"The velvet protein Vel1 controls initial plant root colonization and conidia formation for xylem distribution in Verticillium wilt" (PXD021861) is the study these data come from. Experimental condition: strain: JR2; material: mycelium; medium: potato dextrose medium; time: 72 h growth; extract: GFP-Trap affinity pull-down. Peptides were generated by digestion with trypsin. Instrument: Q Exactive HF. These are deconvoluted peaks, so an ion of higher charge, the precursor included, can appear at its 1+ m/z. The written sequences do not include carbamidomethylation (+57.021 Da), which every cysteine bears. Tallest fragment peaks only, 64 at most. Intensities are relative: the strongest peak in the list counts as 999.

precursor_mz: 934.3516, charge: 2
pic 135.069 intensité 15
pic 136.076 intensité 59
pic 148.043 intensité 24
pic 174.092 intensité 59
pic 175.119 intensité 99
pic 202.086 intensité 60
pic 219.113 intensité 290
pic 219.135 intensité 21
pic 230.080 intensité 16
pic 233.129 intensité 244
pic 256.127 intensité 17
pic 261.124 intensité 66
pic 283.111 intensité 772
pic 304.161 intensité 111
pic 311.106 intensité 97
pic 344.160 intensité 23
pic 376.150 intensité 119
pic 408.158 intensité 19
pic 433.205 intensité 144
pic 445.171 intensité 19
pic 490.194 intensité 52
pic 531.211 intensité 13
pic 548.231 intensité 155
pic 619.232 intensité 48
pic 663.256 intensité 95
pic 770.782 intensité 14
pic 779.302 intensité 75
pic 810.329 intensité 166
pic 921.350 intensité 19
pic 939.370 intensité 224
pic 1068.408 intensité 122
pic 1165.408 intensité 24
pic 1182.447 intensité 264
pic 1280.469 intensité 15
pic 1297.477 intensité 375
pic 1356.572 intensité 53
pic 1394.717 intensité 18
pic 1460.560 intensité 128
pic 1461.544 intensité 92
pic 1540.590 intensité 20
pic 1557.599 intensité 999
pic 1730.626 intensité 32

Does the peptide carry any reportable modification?
Yes, the peptide bears oxidation on M1.

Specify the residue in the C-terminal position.
Residue: arginine (R).

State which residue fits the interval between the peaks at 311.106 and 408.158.
The gap amounts to 97.052; the matching residue is proline (P) at residue mass 97.053.

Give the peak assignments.
175.12 y1+ +R
304.16 y2+ +E
433.21 y3+ +E
548.23 y4+ +D
663.26 y5+ +D
810.33 y6+ +F
939.37 y7+ +E
1068.41 y8+ +E
1182.45 y9+ +N
1297.48 y10+ +D
1460.56 y11+ +Y
1557.60 y12+ +P
779.30 y12++
311.11 b2+ +M[Oxidation]Y
408.16 b3+ +P
921.35 y7-H2O+
1280.47 y10-NH3+
770.78 y12-NH3++
344.16 b3-CH4SO+
283.11 a2+
233.13 internal YP-CO
261.12 internal YP
376.15 internal PYD
490.19 internal PYDN
619.23 internal PYDNE
136.08 Y immonium

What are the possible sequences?
M[Oxidation]YPYDNEEFDDEER - firm

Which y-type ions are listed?
y1, y2, y3, y4, y5, y6, y7, y8, y9, y10, y11 and y12.

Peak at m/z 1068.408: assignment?
For m/z 1068.408, the assignment is y8+: the last 8 residues (EEFDDEER), charge 1+.

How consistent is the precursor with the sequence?
Compared with the calculated m/z (934.3518), the error amounts to -0.2 ppm.

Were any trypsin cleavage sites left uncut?
None present.